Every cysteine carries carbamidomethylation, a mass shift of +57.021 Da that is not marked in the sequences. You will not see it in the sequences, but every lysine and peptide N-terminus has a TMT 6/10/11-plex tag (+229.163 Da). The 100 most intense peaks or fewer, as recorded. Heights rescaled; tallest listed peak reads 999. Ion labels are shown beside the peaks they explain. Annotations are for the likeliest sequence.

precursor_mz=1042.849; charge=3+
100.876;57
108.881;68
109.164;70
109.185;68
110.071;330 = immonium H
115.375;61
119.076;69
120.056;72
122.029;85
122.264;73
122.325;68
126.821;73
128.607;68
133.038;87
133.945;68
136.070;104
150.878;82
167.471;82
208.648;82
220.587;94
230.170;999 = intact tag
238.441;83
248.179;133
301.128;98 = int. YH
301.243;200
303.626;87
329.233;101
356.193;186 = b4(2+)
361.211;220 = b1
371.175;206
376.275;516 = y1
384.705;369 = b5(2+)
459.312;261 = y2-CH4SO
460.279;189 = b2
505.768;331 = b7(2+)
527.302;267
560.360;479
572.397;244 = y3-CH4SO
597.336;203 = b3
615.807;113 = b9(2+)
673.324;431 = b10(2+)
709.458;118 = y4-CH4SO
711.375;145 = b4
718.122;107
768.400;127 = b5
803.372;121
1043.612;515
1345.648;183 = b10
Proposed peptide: MVHNGIEYGDMQLICEAYHLM(+15.99)K
Conf.: moderate, 70%
Other possibilities: MVHNGIEYGDM(+15.99)QLICEAYHLMK (very weak, 20%)
The site of the modification is ambiguous.
Protein: 6-phosphogluconate dehydrogenase, decarboxylating (PGD, P52209); Organism: Homo sapiens; Measured neutral mass: 3125.525 Da

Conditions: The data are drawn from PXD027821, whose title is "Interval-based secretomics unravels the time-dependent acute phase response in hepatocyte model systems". This one is from Homo sapiens. Conditions of this sample: material: secretome (cell culture supernatant). enzyme=trypsin. Note that the instrument was Q Exactive.